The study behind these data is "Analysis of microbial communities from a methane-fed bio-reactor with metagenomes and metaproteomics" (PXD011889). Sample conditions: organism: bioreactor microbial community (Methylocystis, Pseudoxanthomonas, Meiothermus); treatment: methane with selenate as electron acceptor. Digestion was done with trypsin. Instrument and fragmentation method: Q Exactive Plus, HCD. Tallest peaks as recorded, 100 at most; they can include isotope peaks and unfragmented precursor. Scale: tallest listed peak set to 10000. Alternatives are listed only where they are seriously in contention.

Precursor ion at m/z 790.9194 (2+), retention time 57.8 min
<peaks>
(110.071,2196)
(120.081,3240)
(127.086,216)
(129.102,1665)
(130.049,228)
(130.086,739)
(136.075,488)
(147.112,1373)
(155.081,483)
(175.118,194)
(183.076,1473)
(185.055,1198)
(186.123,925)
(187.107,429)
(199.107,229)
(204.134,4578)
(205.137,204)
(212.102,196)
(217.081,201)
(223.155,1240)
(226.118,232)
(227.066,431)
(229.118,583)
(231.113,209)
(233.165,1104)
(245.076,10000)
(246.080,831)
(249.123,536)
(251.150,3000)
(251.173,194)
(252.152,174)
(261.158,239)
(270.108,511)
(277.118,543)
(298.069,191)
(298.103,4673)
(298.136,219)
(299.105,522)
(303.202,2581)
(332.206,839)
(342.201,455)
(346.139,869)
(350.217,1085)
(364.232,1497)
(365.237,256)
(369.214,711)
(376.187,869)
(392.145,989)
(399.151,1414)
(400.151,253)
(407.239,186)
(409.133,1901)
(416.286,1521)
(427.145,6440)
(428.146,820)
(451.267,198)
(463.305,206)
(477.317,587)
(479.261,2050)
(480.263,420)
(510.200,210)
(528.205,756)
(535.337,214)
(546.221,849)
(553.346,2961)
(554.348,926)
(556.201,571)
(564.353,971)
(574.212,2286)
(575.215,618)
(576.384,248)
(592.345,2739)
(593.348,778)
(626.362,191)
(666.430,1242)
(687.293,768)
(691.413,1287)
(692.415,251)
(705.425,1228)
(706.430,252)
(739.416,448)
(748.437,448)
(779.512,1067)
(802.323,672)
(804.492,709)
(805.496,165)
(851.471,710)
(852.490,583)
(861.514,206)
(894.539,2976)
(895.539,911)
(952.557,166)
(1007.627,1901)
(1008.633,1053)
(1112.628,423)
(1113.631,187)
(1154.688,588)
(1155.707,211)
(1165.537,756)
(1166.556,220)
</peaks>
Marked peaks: [(110.071, "imm. H"), (120.081, "imm. F"), (129.102, "y(1)-H2O"), (130.086, "y(1)-NH3"), (147.112, "y(1)"), (155.081, "a(2)"), (183.076, "b(2)"), (186.123, "y(2)-H2O"), (187.107, "y(2)-NH3"), (204.134, "y(2)"), (205.137, "y(2) iso1"), (217.081, "internal DE-CO"), (223.155, "internal IH-CO"), (227.066, "internal DE-H2O"), (229.118, "internal ID"), (233.165, "internal FI-CO"), (245.076, "internal DE"), (246.080, "internal DE iso1"), (249.123, "internal EF-CO"), (251.150, "internal IH"), (252.152, "internal IH iso1"), (261.158, "internal FI"), (270.108, "a(3)"), (277.118, "internal EF"), (298.103, "b(3)"), (299.105, "b(3) iso1"), (303.202, "y(3)"), (342.201, "internal IDL"), (350.217, "internal HLV"), (364.232, "internal LIH"), (365.237, "internal LIH iso1"), (376.187, "internal FID"), (392.145, "internal DEF"), (399.151, "a(4)"), (400.151, "a(4) iso1"), (407.239, "internal HLVG"), (409.133, "b(4)-H2O"), (416.286, "y(4)"), (427.145, "b(4)"), (428.146, "b(4) iso1"), (463.305, "internal IHLV"), (477.317, "internal LIHL"), (479.261, "internal DLIH"), (480.263, "internal DLIH iso1"), (546.221, "a(5)"), (553.346, "y(5)"), (554.348, "y(5) iso1"), (556.201, "b(5)-H2O"), (574.212, "b(5)"), (575.215, "b(5) iso1"), (666.430, "y(6)"), (687.293, "b(6)"), (779.512, "y(7)"), (802.323, "b(7)"), (894.539, "y(8)"), (895.539, "y(8) iso1"), (1007.627, "y(9)"), (1008.633, "y(9) iso1"), (1154.688, "y(10)")]
Assignment: [Gln->pyro-Glu]-QADEFIDLIHLVGK (confidence 0.99)
Elemental formula: C73H113N17O22; Theoretical neutral mass: 1579.8246 Da; Precursor mass error: -0.2 ppm; Matched intensity: 80%; Backbone bonds with an ion: 12 of 13; Neutral mass: 1579.824 Da